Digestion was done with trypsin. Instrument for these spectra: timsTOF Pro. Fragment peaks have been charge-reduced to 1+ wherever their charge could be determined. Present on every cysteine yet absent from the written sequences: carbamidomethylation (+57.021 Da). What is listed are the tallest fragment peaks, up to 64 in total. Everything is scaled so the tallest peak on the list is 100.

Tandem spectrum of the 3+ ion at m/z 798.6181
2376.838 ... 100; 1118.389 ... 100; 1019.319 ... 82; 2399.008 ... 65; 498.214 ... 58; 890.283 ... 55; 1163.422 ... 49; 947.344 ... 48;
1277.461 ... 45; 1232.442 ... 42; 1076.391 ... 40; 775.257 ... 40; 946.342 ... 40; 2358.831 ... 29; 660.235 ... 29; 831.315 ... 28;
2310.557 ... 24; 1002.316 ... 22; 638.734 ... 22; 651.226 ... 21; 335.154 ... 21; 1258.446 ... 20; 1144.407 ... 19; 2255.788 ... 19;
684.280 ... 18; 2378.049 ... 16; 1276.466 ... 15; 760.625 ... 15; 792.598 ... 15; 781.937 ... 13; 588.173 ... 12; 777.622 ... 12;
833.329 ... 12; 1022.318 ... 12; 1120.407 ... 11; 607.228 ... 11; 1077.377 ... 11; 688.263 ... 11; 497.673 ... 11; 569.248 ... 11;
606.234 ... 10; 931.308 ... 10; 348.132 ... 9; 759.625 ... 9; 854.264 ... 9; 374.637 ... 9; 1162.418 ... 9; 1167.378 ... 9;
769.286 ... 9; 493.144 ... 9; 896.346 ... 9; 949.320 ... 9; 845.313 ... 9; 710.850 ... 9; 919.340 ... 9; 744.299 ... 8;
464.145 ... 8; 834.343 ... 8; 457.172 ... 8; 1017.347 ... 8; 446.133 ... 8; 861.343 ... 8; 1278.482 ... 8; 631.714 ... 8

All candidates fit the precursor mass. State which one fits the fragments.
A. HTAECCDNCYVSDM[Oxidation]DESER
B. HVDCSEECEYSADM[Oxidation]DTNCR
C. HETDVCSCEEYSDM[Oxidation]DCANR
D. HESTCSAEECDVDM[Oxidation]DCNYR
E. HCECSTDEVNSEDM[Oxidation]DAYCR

Result: E, HCECSTDEVNSEDM[Oxidation]DAYCR. In terms of matched b and y ions, the counts are 1 for A, 3 for B, 3 for C, 0 for D and 16 for E.

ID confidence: near certain
Interpreted peaks:
- b9, 1118.389
- b8, 1019.319
- y3, 498.214
- b7, 890.283
- y7 isotope, 947.344
- b10, 1232.442
- b6, 775.257
- y7, 946.342
- b11^2, 660.235
- y6, 831.315
- y10^2, 638.734
- b11-18^2, 651.226
- y2, 335.154
- y10-18, 1258.446
- y9-18, 1144.407
- y5, 684.280
- y10, 1276.466
- y11^2, 688.263
- y4, 569.248
- y9, 1162.418
- int(CSTD), 464.145